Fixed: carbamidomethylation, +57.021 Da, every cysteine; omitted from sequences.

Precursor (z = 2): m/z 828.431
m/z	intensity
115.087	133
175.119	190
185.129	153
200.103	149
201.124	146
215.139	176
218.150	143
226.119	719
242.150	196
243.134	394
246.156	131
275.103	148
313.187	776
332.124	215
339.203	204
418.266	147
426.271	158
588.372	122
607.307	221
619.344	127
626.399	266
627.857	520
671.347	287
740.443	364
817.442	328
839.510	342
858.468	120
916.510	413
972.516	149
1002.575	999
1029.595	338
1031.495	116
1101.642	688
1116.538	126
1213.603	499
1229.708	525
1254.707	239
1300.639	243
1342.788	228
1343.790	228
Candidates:
1) LEISPEEIQVDLDR (high)
Modified residues: none
Elemental formula: C71H118N18O27
Calculated monoisotopic mass: 1654.8414 Da
Backbone bonds with an ion: 5 of 13
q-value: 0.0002
Stretches of unproven order: L1-E2, P5-E7, I8-D13
What each peak is:
175.119	y1
215.139	a2
243.134	b2
607.307	y10(2+)
858.468	y7
1213.603	y10
1300.639	y11
Another precursor seems to contribute: IAQLQVYVNPIAVAR (2+, m/z 827.99): b2 185.129, y2 246.156, b3 313.187, b4 426.271, y6 626.399, y7 740.443, y8 839.510, y9 1002.575, y10 1101.642, y11 1229.708, y12 1342.788

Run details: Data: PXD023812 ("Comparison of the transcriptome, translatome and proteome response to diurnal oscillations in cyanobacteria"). The biological material was derived from Synechocystis sp. PCC 6803 substr. GT-I. The digest was prepared with trypsin. Fragmentation: HCD; instrument: Q Exactive HF.